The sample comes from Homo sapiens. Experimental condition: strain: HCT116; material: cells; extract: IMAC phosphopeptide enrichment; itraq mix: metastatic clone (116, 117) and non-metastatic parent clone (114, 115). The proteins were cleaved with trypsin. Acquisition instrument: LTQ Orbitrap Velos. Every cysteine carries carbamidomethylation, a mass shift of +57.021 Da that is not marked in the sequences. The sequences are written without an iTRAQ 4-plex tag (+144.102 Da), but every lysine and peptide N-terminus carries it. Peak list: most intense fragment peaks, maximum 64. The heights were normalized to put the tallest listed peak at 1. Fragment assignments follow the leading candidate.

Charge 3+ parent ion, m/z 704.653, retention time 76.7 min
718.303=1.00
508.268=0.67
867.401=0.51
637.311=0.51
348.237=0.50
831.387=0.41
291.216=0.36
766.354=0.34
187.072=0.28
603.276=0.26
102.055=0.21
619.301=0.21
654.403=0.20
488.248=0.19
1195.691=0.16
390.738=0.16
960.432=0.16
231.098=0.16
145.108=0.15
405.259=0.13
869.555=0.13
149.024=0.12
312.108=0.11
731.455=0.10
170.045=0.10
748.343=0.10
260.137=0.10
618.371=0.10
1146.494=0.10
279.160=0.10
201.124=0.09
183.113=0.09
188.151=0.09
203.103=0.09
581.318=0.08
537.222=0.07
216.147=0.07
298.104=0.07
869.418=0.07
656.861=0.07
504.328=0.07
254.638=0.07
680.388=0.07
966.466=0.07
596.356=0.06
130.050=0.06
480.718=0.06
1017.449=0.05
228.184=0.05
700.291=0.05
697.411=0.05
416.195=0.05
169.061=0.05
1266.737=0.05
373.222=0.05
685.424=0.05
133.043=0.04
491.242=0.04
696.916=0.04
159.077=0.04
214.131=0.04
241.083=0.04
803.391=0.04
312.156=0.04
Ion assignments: y1+ (291.216) | y2+ (348.237) | y3+ (508.268) | y3++ (254.638) | y4+ (637.311) | y5+ (766.354) | y6+ (867.401) | y7+ (966.466) | b1+ (260.137) | b2+ (373.222) | b3+ (488.248) | b4+ (603.276) | b5+ (718.303) | b6+ (831.387) | b7+ (960.432) | b8+ (1017.449) | b9+ (1146.494) | y3-NH3+ (491.242) | y4-H2O+ (619.301) | y5-H2O+ (748.343) | b5-H2O+ (700.291) | a6+ (803.391) | int EG-CO (159.077) | int EG-H2O (169.061) | int VT-H2O (183.113) | int EG (187.072) | int VT (201.124) | int TE-CO (203.103) | int TE (231.098) | immonium E (102.055) | immonium C(cam) (133.043) | intact tag (145.108)
Top hit: DIDDDLEGEVTEECGK
Confidence in the match: very high
Also possible: none in contention
Modified residues: only the fixed ones
Elemental formula: C80[13C]6H138N20[15N]2O37S
Calculated mass: 2110.9456 Da
Neutral mass: 2110.937 Da
Residues the ladder does not order: none